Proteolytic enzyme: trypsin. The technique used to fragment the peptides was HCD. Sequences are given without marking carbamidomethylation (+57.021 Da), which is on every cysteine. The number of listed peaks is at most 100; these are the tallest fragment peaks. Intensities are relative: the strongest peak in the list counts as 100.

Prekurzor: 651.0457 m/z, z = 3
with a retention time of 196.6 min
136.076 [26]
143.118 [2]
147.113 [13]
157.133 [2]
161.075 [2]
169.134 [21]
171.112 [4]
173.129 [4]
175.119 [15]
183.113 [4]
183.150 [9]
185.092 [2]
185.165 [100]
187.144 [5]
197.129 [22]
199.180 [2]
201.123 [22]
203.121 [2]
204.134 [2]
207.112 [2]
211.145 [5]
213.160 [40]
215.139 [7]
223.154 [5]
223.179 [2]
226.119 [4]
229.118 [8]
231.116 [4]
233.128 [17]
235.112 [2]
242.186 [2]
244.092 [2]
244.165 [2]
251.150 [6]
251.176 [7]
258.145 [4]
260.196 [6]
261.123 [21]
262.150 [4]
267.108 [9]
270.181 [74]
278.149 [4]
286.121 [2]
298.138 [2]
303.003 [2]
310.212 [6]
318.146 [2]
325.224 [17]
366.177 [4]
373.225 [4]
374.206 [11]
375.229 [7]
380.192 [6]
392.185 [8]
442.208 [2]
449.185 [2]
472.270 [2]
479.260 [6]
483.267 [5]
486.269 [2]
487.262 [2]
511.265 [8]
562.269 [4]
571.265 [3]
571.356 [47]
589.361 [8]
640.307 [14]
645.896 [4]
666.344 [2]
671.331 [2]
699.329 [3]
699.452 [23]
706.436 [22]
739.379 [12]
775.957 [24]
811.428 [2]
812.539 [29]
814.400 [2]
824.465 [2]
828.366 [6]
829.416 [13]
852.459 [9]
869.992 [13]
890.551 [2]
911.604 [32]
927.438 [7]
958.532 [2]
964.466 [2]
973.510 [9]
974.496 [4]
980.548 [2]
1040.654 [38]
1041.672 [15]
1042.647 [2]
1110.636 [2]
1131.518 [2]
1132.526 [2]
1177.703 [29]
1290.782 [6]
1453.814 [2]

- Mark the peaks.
  immonium Y: 136.08
internal PV-CO: 169.13
internal IS-CO: 173.13
y1: 175.12
internal IS-H2O: 183.11
a2: 185.17
internal PV: 197.13
internal IS: 201.12
b2: 213.16
internal LH-CO: 223.15
internal EV: 229.12
internal PY-CO: 233.13
a3: 242.19
internal LH: 251.15
internal PY: 261.12
y2: 262.15
internal HE: 267.11
b3: 270.18
internal GMP: 286.12
internal PVI: 310.21
internal KPV: 325.22
internal HEV: 366.18
internal PYL: 374.21
y3: 375.23
internal LHE: 380.19
internal GMPY: 449.19
internal LHEV: 479.26
internal PYLH: 511.27
y5: 571.36
y10++: 589.36
internal PYLHE: 640.31
y11++: 645.90
y6: 699.45
internal PYLHEV: 739.38
y13++: 775.96
y7: 812.54
y15++: 869.99
y8: 911.60
y9: 1040.65
y10: 1177.70
y11: 1290.78

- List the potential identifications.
  LVGMPYLHEVLKPVISR
P(correct): 99%
Alternatives: nothing close

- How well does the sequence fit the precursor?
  +1.4 ppm, based on a calculated m/z of 651.0448.

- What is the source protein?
  RasGAP-activating-like protein 1 (RASAL1, O95294), residues 357 to 373.

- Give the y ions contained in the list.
  y1, y2, y3, y5, y6, y7, y8, y9, y10, y11, y13 and y15.

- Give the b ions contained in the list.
  b2 and b3.